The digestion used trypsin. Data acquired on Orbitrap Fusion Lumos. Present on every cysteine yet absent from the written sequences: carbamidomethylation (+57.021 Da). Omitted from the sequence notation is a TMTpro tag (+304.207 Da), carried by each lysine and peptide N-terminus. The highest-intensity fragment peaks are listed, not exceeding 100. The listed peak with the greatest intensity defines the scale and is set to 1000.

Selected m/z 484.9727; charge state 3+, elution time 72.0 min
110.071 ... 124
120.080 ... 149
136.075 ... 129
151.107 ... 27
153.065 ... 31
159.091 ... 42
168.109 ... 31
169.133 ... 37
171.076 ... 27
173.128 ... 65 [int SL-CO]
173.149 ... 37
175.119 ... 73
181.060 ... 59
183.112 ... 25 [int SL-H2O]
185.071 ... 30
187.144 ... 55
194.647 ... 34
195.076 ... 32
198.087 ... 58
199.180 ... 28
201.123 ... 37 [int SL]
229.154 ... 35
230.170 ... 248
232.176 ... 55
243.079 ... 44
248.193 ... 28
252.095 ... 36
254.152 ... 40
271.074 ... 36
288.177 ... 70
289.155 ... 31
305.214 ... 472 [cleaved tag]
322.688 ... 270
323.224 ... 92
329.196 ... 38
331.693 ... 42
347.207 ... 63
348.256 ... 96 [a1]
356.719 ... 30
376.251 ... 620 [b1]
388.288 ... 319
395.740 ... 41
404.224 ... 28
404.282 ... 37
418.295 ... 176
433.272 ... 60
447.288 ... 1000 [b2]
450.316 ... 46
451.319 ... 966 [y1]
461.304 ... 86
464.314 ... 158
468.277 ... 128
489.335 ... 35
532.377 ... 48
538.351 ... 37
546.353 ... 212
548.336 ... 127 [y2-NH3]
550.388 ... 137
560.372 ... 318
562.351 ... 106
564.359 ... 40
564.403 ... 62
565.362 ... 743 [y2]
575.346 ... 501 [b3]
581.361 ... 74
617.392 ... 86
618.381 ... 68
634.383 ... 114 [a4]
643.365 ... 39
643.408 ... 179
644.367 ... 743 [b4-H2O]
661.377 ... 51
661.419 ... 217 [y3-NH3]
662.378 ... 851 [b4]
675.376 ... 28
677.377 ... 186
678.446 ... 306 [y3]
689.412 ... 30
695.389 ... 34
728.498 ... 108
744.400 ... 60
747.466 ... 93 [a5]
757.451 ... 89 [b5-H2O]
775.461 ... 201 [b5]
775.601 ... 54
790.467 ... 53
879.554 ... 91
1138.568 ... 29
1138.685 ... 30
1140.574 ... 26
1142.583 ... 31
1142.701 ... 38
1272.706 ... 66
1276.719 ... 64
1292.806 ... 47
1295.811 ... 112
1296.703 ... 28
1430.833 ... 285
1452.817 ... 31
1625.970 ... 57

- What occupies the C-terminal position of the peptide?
  Lysine (K).

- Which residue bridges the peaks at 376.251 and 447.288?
  Observed 71.037, residue mass 71.037, matched to alanine (A).

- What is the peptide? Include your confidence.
  #1 AAQSLLNK (99%)

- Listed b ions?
  b1, b2, b3, b4 and b5.

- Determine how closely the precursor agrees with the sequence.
  The m/z should be 484.9725 in theory, so the error is +0.4 ppm.

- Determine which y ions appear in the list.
  y1, y2 and y3.

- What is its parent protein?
  ATP-dependent RNA helicase DDX19A (Ddx19a, Q61655), residues 56 to 63; the same sequence is also encoded elsewhere (other genes: 1).